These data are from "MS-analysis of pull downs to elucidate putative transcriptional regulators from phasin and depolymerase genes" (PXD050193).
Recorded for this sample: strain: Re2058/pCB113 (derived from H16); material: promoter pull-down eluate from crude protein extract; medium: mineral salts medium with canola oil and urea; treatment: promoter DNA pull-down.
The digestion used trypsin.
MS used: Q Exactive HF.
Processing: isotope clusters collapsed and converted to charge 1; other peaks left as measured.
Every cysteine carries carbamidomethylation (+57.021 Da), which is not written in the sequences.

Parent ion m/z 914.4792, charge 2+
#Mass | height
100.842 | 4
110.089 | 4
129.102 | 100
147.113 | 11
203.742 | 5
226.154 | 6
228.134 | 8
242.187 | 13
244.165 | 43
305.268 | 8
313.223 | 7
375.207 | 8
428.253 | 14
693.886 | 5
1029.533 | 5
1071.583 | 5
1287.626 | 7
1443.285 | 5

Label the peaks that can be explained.
y1 +K = 147.113, y2 +P = 244.165, y3 +M = 375.207, y9 = 1029.533, y11 +EE = 1287.626, b2 +LK = 242.187, b3 +A = 313.223, b4 +D = 428.253, y1-H2O = 129.102, y2-H2O = 226.154, int QV = 228.134

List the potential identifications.
LKADLEEIGQVEQMPK (prob. 0.99)